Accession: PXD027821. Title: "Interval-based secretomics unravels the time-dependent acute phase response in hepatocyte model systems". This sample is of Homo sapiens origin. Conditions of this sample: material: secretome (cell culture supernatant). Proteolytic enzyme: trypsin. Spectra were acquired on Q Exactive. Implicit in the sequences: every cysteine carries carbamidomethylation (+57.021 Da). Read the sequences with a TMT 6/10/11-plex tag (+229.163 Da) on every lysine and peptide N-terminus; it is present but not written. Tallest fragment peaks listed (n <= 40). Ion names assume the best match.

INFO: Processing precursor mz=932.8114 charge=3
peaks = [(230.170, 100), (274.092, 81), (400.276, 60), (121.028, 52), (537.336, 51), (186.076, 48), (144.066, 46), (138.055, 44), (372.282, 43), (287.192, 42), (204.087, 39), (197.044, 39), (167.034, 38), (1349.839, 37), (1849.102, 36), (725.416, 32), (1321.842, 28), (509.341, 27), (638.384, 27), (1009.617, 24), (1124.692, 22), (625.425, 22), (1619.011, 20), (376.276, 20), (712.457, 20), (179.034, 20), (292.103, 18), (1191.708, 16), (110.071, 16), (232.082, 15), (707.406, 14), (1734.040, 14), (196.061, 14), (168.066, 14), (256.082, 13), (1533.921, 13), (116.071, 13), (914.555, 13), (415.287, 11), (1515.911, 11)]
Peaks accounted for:
* 116.071 = y_1 +P
* 914.555 = y_7
* 1124.692 = y_9 +PL
* 287.192 = b_1 +G
* 400.276 = b_2 +I
* 537.336 = b_3 +H
* 638.384 = b_4 +T
* 725.416 = b_5 +S
* 1349.839 = b_9
* 1533.921 = b_11 +PS
* 1734.040 = b_13 +LS
* 707.406 = b_5-H2O
* 1515.911 = b_11-H2O
* 372.282 = a_2
* 509.341 = a_3
* 1321.842 = a_9
* 138.055 = ox HexNAc fragment
* 144.066 = ox HexNAc fragment
* 168.066 = ox HexNAc-2H2O
* 186.076 = ox HexNAc-H2O
* 204.087 = ox HexNAc
* 274.092 = ox NeuAc-H2O
* 292.103 = ox NeuAc
* 1849.102 = Y0
* 415.287 = GK internal
* 625.425 = PLGK internal
* 110.071 = immonium H
* 230.170 = intact tag
Peptide: GIHTSPLGKPSLSP with O-linked sugar of composition HexNAc1Hex1NeuAc2 (+947.323 Da) (unlocalised), 0.90
Precursor neutral mass: 2795.412 Da